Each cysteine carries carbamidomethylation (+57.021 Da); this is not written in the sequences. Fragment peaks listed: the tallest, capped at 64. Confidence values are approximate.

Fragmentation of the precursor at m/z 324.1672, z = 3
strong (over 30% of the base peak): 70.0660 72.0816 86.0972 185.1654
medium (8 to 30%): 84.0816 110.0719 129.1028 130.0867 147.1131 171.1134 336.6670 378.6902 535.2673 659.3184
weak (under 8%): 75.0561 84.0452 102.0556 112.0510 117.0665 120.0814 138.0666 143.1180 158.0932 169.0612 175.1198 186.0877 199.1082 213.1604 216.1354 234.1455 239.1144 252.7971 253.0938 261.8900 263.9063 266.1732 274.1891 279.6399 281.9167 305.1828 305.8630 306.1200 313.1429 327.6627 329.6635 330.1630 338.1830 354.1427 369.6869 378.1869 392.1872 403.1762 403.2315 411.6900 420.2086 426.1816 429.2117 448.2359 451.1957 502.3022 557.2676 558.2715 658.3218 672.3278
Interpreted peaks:
84.05	Imm-Q-NH3
86.10	Imm-L/I
110.07	Imm-H
143.12	a2
158.09	y1-NH3
171.11	b2
175.12	y1
327.66	y5-H2O++
336.67	y5++
392.19	y6-NH3++
429.21	y7++
448.24	y3
535.27	y4
672.33	y5
Suggested sequence: LGQHSCLR [almost certain]
Explained intensity: 30% | Bond coverage: 6 of 7 | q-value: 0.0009 | Protein match: Zinc finger protein 330 (ZNF330, Q9Y3S2) | Position in protein: 181-188 | Neutral mass: 969.480 Da
Probably co-isolated: VLPTHDASK/3 at m/z 323.18, with y1 147.11, b2 213.16, y2 234.15, y3 305.18, y4 420.21, y5 557.27, y6 658.32

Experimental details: Derived from Homo sapiens. Sample details: treatment: vehicle (DMSO); time: 7 h; method: label-free. The proteins were cleaved with trypsin. Fragment ions were generated by HCD.